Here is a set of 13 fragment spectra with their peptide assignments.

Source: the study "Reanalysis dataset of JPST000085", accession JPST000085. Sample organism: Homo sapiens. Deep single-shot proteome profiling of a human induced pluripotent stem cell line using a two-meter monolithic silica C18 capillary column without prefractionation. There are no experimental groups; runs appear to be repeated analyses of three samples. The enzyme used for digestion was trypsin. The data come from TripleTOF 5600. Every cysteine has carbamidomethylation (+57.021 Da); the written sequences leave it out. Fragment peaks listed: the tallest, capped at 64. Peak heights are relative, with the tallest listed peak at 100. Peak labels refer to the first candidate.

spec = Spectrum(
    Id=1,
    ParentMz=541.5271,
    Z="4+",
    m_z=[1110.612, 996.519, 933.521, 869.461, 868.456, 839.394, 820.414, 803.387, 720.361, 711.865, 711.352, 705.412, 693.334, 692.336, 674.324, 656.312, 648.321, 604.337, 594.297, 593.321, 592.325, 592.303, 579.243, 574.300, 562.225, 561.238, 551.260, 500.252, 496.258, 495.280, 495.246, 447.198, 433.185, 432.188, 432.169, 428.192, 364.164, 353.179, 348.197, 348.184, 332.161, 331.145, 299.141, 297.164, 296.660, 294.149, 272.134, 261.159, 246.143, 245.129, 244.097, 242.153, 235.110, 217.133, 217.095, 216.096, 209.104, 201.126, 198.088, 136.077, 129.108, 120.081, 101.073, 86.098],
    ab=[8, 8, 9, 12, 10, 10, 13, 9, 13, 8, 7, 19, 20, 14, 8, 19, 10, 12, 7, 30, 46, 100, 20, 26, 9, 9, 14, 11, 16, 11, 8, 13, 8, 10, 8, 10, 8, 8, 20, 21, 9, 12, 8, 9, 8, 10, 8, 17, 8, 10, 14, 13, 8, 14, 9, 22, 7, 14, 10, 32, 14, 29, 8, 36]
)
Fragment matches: 261.159 y(2) +NK, 348.184 y(3) +S, 592.303 y(5) +PF, 296.660 y(5)++, 868.456 y(7) +YL, 996.519 y(8) +Q, 432.169 b(4), 579.243 b(5) +F, 692.336 b(6) +L, 839.394 b(7) +F, 574.300 y(5)-H2O, 561.238 b(5)-H2O, 562.225 b(5)-NH3, 674.324 b(6)-H2O, 332.161 int(PFS), 86.098 imm(L/I), 120.081 imm(F), 136.077 imm(Y)
Proposed peptides:
- TSQDFLFSQLQYLPFSNK (confidence 99%)
Bonds covered: 9 of 17
Order taken from the database: T1-D4, S8-L10, Y12-L13, P14-F15, N17-K18

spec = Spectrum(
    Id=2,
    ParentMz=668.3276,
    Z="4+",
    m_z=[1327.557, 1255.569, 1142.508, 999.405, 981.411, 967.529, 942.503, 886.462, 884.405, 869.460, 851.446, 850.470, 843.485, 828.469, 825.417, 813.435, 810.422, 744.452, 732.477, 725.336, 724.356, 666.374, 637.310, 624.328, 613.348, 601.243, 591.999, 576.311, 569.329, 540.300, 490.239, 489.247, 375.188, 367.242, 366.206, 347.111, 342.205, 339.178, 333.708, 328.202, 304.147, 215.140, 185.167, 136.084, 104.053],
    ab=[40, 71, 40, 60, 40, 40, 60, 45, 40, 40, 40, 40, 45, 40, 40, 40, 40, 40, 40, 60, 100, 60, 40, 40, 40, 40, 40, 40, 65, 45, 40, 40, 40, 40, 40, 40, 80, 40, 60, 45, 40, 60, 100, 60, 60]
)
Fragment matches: 490.239 y(3) +WER, 637.310 y(4) +F, 999.405 y(7) +DCS, 342.205 b(3) +VIE, 569.329 b(5) +IN, 666.374 b(6) +P, 185.167 a(2), 104.053 imm(M)
Proposed peptides:
- VIEINPYLLGTMAGGAADCSFWER (confidence 90%)
Bonds covered: 6 of 23
Order taken from the database: V1-E3, I4-N5, Y7-A17, D18-S20, W22-R24

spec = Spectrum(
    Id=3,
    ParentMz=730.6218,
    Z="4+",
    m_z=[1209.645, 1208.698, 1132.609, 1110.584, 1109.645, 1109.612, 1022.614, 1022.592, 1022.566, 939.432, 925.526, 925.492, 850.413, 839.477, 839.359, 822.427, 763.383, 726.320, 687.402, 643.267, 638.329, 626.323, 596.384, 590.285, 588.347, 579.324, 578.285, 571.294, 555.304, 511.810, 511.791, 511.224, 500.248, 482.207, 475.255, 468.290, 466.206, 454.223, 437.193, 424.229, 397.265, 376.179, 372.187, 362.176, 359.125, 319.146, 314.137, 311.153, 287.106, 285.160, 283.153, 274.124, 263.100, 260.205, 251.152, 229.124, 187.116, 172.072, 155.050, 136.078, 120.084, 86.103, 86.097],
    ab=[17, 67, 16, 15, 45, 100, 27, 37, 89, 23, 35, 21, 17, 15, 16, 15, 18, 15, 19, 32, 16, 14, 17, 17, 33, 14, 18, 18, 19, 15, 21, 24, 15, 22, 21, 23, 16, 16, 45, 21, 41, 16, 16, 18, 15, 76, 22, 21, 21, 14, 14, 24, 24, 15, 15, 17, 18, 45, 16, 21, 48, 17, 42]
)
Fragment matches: 397.265 y(3) +HLK, 468.290 y(4) +A, 925.526 y(8), 1022.566 y(9) +P, 511.791 y(9)++, 1109.612 y(10) +S, 555.304 y(10)++, 172.072 b(2) +GN, 319.146 b(3) +F, 482.207 b(4) +Y, 579.324 y(5)-NH3, 839.359 b(7)-H2O, 939.432 b(8)-NH3, 285.160 int(GNI), 314.137 int(PSE), 359.125 int(DQD), 362.176 int(FDV), 424.229 int(FYI), 475.255 int(IFDV), 571.294 int(FYIF), 626.323 int(PSEIQA), 86.097 imm(L/I), 120.084 imm(F), 136.078 imm(Y)
Proposed peptides:
- GNFYIFDVLDQDGNIVSPSEIQAHLK (confidence 90%)
Bonds covered: 8 of 25
Order taken from the database: G1-N2, I5-V16, S19-Q22, H24-K26

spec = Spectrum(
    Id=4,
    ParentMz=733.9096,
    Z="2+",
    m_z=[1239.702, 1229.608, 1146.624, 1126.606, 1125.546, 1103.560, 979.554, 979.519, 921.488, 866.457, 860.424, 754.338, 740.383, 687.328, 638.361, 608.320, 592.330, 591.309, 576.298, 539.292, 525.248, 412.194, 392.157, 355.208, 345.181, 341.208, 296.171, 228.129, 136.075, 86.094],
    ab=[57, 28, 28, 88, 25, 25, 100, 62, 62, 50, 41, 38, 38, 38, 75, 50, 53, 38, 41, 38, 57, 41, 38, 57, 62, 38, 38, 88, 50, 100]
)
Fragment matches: 638.361 y(5), 866.457 y(7) +DL, 979.554 y(8) +L, 1126.606 y(9) +F, 1239.702 y(10) +L, 86.094 imm(L/I), 136.075 imm(Y)
Proposed peptides:
- LNLFLDLLQSYK (confidence 90%)
Bonds covered: 5 of 11
Order taken from the database: L1-N2, D6-L7, L8-K12

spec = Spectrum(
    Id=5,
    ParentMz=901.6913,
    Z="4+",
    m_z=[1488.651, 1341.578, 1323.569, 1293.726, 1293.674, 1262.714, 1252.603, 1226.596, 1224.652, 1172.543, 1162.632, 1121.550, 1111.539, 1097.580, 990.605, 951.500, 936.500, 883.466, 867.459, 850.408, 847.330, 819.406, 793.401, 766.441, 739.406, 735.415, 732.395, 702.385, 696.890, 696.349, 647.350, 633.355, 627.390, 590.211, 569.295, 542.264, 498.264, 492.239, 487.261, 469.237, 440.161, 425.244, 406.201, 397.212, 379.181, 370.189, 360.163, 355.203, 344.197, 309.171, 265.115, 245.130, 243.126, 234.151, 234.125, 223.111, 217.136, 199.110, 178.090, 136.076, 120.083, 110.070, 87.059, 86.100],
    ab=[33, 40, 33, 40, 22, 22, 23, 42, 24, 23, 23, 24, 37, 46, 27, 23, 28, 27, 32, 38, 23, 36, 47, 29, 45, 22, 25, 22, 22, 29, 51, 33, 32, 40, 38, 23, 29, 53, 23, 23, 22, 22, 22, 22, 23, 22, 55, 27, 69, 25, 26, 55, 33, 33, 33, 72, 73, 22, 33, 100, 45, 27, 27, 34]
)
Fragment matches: 234.151 y(2) +SK, 397.212 y(3) +Y, 199.110 y(3)++, 498.264 y(4) +T, 569.295 y(5) +A, 739.406 y(7) +GL, 867.459 y(8) +Q, 1111.539 y(10) +DE, 1341.578 y(12) +DD, 1488.651 y(13) +F, 1323.569 y(12)-H2O, 223.111 a(2), 344.197 int(PFV), 590.211 int(PFDDD), 86.100 imm(L/I), 110.070 imm(H), 120.083 imm(F), 136.076 imm(Y)
Proposed peptides:
- SYPFVLSANLHGGSLVVNYPFDDDEQGLATYSK (confidence 90%)
Bonds covered: 9 of 32
Order taken from the database: S1-P20, D24-E25, G27-L28, S32-K33

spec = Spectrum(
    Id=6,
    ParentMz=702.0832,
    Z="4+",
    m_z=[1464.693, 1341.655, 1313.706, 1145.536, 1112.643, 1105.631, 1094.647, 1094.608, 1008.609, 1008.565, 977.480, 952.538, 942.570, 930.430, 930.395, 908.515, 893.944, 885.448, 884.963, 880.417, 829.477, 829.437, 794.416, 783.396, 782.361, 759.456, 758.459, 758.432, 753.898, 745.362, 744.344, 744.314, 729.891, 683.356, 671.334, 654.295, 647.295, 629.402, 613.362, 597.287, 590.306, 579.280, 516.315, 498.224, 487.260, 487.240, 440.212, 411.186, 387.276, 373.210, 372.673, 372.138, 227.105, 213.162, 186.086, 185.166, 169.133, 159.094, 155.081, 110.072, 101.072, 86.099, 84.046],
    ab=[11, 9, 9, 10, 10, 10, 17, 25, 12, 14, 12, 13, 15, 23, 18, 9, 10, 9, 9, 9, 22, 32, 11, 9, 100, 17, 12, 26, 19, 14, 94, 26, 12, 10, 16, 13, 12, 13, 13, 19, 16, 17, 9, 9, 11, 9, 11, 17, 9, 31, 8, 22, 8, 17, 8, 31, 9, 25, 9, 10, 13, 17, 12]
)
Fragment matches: 373.210 y(3) +PEK, 487.260 y(4) +N, 647.295 y(5) +C, 744.344 y(6) +P, 372.673 y(6)++, 930.430 y(7) +W, 1341.655 y(11), 671.334 y(11)++, 411.186 b(3) +CLH, 498.224 b(4) +S, 597.287 b(5) +V, 654.295 b(6) +G, 782.361 b(7) +Q, 440.212 b(8)++ +P, 1464.693 b(14), 1145.536 y(21)-H2O++, 579.280 b(5)-H2O, 372.138 int(PCN), 84.046 imm(E-H2O), 86.099 imm(L/I), 101.072 imm(Q), 110.072 imm(H), 159.094 imm(W)
Proposed peptides:
- CLHSVGQPLTGQGEPVSQWPCNPEK (confidence 90%)
Bonds covered: 12 of 24
Order taken from the database: C1-H3, L9-E14, P15-Q18, P23-K25

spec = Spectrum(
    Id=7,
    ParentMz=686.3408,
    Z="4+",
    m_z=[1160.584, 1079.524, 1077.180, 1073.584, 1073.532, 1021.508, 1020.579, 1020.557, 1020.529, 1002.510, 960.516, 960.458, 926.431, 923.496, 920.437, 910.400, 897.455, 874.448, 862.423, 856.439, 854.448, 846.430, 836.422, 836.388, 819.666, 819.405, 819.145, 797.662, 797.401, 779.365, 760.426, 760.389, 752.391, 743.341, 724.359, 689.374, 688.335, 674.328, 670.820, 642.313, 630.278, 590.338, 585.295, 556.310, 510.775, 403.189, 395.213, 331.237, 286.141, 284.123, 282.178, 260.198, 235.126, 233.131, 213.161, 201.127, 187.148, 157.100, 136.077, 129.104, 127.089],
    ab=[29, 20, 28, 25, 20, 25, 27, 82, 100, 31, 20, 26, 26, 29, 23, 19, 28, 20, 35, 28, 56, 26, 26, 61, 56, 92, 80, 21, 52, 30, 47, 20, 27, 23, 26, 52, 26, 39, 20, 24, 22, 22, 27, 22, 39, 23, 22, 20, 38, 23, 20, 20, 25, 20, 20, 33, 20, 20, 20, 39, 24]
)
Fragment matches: 260.198 y(2) +IK, 331.237 y(3) +A, 689.374 y(7), 760.426 y(8) +A, 923.496 y(9) +Y, 1020.529 y(10) +P, 510.775 y(10)++, 1079.524 y(20)++, 157.100 b(2) +GV, 286.141 b(3) +E, 129.104 a(2), 136.077 imm(Y)
Proposed peptides:
- GVEVTVGHEQEEGGKWPYAGTAEAIK (confidence 90%)
Bonds covered: 9 of 25
Order taken from the database: G1-V2, V4-V6, G7-W16, G20-E23, I25-K26

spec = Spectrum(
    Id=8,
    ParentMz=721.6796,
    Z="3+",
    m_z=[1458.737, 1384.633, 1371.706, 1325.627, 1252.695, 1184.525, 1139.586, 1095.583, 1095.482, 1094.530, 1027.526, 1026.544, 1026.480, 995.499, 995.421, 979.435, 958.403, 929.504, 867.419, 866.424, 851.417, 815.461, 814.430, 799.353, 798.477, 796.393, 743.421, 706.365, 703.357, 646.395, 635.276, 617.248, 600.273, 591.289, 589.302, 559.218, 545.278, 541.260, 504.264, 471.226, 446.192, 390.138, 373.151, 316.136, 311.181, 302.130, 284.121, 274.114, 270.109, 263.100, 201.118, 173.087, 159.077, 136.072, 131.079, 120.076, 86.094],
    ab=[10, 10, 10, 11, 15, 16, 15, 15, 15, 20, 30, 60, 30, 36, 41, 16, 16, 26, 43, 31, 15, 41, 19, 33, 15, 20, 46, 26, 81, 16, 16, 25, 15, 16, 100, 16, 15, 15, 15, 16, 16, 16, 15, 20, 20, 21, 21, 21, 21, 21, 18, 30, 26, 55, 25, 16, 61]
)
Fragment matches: 703.357 y(6), 866.424 y(7) +Y, 1094.530 y(9) +VE, 159.077 b(2) +SA, 446.192 b(5) +ATD, 541.260 b(6)-H2O, 316.136 int(PSM)
Proposed peptides:
- SAATDIFSYLVEYNPSMVR (confidence 90%)
Bonds covered: 5 of 18
Order taken from the database: S1-A2, A3-D5, I6-L10, V11-E12, N14-R19

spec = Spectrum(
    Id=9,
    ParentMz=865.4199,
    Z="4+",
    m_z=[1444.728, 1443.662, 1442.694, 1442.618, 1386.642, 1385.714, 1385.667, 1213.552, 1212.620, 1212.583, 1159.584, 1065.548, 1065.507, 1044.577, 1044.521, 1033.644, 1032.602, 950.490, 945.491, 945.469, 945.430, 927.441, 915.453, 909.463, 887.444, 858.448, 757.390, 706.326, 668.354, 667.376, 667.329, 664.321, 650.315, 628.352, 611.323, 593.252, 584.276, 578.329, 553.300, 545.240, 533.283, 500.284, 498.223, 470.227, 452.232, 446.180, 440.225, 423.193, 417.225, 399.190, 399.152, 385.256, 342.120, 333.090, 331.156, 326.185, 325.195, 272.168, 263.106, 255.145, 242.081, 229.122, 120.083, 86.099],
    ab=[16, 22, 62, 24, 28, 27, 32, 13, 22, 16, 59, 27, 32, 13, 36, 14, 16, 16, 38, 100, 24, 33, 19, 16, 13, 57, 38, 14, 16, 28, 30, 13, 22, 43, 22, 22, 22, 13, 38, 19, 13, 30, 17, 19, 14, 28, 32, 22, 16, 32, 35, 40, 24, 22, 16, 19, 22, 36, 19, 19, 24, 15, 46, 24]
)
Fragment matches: 272.168 y(2) +PR, 385.256 y(3) +L, 500.284 y(4) +D, 628.352 y(5) +Q, 757.390 y(6) +E, 858.448 y(7) +T, 945.469 y(8) +S, 1044.521 y(9) +V, 1385.667 y(12) +PED, 1442.694 y(13) +G, 553.300 b(5), 667.329 b(6) +N, 950.490 b(9) +PSV, 1065.507 b(10) +D, 1212.583 b(11) +F, 255.145 y(2)-NH3, 611.323 y(5)-NH3, 927.441 y(8)-H2O, 423.193 b(4)-NH3, 650.315 b(6)-NH3, 333.090 int(DCG), 399.152 int(GPED), 399.190 int(PSVD), 86.099 imm(L/I), 120.083 imm(F)
Proposed peptides:
- NPLDINPSVDFLFDCGLVGPEDVSTEQDLPR (confidence 99%)
Bonds covered: 15 of 30
Order taken from the database: N1-I5, P7-V9, L12-V18, P20-D22, P30-R31

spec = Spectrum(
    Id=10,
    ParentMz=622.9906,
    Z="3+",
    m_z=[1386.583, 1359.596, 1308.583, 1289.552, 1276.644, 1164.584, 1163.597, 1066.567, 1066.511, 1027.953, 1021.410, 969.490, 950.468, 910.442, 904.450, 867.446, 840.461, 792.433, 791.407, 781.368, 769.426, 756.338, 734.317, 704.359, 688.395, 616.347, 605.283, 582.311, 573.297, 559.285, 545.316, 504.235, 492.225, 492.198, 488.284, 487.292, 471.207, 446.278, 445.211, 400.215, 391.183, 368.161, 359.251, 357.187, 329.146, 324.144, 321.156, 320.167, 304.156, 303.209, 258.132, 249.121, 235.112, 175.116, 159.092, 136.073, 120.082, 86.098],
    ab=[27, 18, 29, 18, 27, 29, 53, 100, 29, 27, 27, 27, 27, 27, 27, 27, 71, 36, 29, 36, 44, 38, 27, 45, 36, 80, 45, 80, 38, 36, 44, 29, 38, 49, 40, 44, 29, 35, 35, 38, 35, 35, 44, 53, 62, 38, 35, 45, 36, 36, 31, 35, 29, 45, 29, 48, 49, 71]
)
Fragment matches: 769.426 y(6), 840.461 y(7) +A, 969.490 y(8) +E, 1066.567 y(9) +P, 1163.597 y(10) +P, 582.311 y(10)++, 329.146 b(4), 704.359 b(7) +VYL, 573.297 y(10)-H2O++, 445.211 int(PEAF), 86.098 imm(L/I), 120.082 imm(F)
Proposed peptides:
- VGDGVYLPPEAFTFNIK (confidence 90%)
Bonds covered: 6 of 16
Order taken from the database: V1-G4, V5-L7, F12-K17

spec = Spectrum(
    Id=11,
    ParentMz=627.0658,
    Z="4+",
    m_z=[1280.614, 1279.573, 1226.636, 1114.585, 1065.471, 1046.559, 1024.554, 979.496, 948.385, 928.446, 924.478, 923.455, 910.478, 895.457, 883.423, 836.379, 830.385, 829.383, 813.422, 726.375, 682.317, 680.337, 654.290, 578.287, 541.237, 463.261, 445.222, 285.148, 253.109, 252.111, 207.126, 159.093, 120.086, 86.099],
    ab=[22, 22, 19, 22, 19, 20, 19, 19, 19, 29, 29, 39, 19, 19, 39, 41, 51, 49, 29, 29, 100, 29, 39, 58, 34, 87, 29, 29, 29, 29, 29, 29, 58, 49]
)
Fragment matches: 463.261 y(4), 578.287 y(5) +D, 923.455 y(8) +PTF, 252.111 b(2) +NH, 682.317 b(5) +MWI, 829.383 b(6) +F, 928.446 b(7) +V, 1226.636 b(10) +NAL, 726.375 b(12)-NH3++, 86.099 imm(L/I), 159.093 imm(W), 830.385 b(6) isotope
Proposed peptides:
- NHMWIFVNALIENPTFDSQTK (confidence 90%)
Bonds covered: 8 of 20
Order taken from the database: N1-H2, M3-I5, N8-L10, I11-N13, P14-F16, S18-K21

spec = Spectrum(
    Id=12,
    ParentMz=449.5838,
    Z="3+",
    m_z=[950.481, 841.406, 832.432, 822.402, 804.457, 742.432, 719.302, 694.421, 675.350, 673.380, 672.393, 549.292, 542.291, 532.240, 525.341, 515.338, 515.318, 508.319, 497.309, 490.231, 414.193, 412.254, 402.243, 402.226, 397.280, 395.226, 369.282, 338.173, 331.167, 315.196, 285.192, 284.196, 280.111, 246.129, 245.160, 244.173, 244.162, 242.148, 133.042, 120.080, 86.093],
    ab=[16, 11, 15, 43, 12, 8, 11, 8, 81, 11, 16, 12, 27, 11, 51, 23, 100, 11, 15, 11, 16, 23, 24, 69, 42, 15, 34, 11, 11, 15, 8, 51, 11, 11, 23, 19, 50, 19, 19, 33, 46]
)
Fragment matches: 244.162 y(2) +PK, 515.318 y(5) +LSA, 675.350 y(6) +C, 338.173 y(6)++, 822.402 y(7) +F, 950.481 y(8) +Q, 284.196 b(3) +IGL, 397.280 b(4) +I, 525.341 b(5) +Q, 832.432 b(7) +FC, 497.309 y(5)-H2O, 508.319 b(5)-NH3, 242.148 int(IQ), 412.254 int(GLIQ), 120.080 imm(F), 133.042 imm(C(cam))
Proposed peptides:
- IGLIQFCLSAPK (confidence 99%)
Bonds covered: 6 of 11
Order taken from the database: I1-L3, L8-A10, P11-K12

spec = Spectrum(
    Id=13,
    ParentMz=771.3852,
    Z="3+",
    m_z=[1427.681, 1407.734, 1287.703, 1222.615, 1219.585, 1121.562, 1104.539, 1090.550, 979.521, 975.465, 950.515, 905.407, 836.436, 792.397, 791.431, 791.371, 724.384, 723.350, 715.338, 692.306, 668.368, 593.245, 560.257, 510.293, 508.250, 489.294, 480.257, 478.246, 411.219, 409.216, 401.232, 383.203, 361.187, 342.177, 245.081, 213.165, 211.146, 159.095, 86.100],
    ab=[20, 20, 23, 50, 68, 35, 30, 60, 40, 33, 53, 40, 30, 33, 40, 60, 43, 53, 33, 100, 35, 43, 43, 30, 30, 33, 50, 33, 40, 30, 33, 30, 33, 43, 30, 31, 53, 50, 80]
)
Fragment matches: 593.245 y(5), 692.306 y(6) +V, 791.371 y(7) +V, 1090.550 y(9) +WL, 1219.585 y(10) +E, 1222.615 b(12)
Proposed peptides:
- QDPPGIDLASVEWLVVDESDK (confidence 90%)
Bonds covered: 5 of 20
Order taken from the database: Q1-V11, W13-L14, D17-K21